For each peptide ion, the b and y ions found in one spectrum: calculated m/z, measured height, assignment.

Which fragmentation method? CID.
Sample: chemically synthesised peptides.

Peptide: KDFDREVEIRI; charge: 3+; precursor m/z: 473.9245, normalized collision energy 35
244.129|0.010 b2
288.203|0.051 y2
331.666|0.010 b5++
396.188|0.020 b6++
401.287|0.296 y3
445.722|0.041 b7++
457.775|0.235 y7++
506.225|0.051 b4
510.243|0.061 b8++
515.288|0.092 y8++
530.330|0.102 y4
566.785|0.010 b9++
588.822|1.000 y9++
629.398|0.061 y5
644.836|0.041 b10++
646.336|1.000 y10++
758.441|0.031 y6

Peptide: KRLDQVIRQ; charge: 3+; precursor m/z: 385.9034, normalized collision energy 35
147.076|0.040 y1
208.634|0.053 y3++
257.161|0.400 b4++
258.169|0.053 y4++
303.178|0.267 y2
321.190|0.027 b5++
322.198|0.067 y5++
370.724|0.293 b6++
416.262|1.000 y3
427.266|0.027 b7++
505.317|0.107 b8++
513.314|0.187 b4
514.304|0.200 y8++
515.330|0.373 y4
641.373|0.027 b5
643.389|0.227 y5

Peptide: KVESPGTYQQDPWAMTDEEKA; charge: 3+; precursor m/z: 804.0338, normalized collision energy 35
296.135|0.064 y5++
299.663|0.021 b6++
347.193|0.064 y3
357.213|0.106 b3
412.179|0.021 y7++
431.719|0.043 b8++
444.245|0.234 b4
476.235|0.064 y4
495.748|0.043 b9++
540.737|0.043 y9++
541.298|0.043 b5
559.777|0.192 b10++
589.263|0.936 y10++
591.262|0.277 y5
598.320|0.106 b6
617.291|0.383 b11++
646.777|0.319 y11++
665.817|0.128 b12++
692.310|0.426 y6
699.367|0.170 b7
710.806|0.277 y12++
758.857|0.660 b13++
774.835|1.000 y13++
794.376|0.745 b14++
823.350|0.404 y7
856.367|0.170 y14++
859.896|0.362 b15++
862.430|0.255 b8
894.387|0.468 y8
906.891|0.043 y15++
910.420|0.234 b16++
935.402|0.064 y16++
967.933|0.106 b17++
983.928|0.553 y17++
990.489|0.192 b9
1027.444|0.319 y18++
1032.454|0.192 b18++
1080.467|0.128 y9
1091.965|0.106 y19++
1096.976|0.340 b19++
1118.548|0.170 b10
1141.500|0.234 y20++
1161.023|0.106 b20++
1177.519|0.553 y10
1233.575|0.362 b11
1292.546|0.192 y11
1420.605|0.064 y12